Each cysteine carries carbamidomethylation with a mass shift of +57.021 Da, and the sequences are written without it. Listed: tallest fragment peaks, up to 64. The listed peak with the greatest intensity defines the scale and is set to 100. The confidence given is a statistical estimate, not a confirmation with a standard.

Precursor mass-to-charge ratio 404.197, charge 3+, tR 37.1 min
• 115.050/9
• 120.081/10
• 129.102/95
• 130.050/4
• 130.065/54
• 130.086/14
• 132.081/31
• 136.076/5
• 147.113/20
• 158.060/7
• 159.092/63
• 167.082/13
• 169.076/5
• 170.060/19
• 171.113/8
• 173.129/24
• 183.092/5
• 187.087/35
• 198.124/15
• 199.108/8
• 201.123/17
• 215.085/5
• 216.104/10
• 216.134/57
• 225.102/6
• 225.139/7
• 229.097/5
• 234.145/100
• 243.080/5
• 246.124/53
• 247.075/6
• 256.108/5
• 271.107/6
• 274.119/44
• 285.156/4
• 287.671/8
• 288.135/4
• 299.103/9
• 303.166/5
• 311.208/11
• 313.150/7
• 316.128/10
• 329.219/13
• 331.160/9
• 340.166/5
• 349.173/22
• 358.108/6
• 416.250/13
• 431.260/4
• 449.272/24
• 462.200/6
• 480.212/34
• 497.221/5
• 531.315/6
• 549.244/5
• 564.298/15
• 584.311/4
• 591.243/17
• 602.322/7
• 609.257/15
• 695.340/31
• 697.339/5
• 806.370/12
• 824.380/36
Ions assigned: y1-18 at 129.102 | y1-17 at 130.086 | y1 at 147.113 | W immonium at 159.092 | a2 at 173.129 | b2 at 201.123 | y2-18 at 216.134 | y4^2 at 225.139 | y2 at 234.145 | internal-SW-28 at 246.124 | internal-MD at 247.075 | internal-SW-18 at 256.108 | internal-SW at 274.119 | internal-SKS-18 at 285.156 | internal-WE-28 at 288.135 | internal-SKS at 303.166 | internal-DSK-18 at 313.150 | internal-WE at 316.128 | internal-DSK at 331.160 | y4-18 at 431.260 | y4 at 449.272 | internal-MDSK at 462.200 | y8-17^2 at 497.221 | y5 at 564.298 | y6 at 695.340 | y7-18 at 806.370 | y7 at 824.380
Candidates, best first: {"ISWEMDSKSK": 0.99}
Explained intensity: 60%
Backbone bonds with an ion: 7 of 9
Protein: Phytanoyl-CoA hydroxylase-interacting protein-like (PHYHIPL, Q96FC7)
Taxon: Homo sapiens

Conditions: This sample is of Homo sapiens origin. The protease here was trypsin. Fragment ions were generated by HCD.